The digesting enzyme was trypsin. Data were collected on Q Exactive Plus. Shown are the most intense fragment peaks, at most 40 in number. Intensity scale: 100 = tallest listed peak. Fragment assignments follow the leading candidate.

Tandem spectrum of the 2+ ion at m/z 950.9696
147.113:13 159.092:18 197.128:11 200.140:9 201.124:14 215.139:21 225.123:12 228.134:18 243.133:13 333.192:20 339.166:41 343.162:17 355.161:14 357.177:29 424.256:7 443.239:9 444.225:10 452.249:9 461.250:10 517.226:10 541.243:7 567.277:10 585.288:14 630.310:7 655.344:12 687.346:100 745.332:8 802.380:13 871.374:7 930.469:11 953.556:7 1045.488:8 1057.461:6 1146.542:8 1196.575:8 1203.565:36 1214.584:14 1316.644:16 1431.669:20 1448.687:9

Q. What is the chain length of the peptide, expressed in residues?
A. Residues: 16.

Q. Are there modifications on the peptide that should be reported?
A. No, none to report.

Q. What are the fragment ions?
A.
147.113 → y(1)
333.192 → y(2)
461.250 → y(3)
687.346 → y(5)
802.380 → y(6)
930.469 → y(7)
1045.488 → y(8)
1146.542 → y(9)
1203.565 → y(10)
1316.644 → y(11)
1431.669 → y(12)
243.133 → b(2)
357.177 → b(3)
585.288 → b(5)
1214.584 → b(11)
443.239 → y(3)-18
444.225 → y(3)-17
225.123 → b(2)-18
339.166 → b(3)-18
452.249 → b(4)-18
567.277 → b(5)-18
1196.575 → b(11)-18
215.139 → a(2)
200.140 → int. LN-28
228.134 → int. LN
343.162 → int. NLD
355.161 → int. PEQ
541.243 → int. PEQW
159.092 → imm. W

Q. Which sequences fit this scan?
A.
1) ELNLDIGTDKDPEQWK (very strong, 99%)

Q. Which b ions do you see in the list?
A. b2, b3, b5 and b11.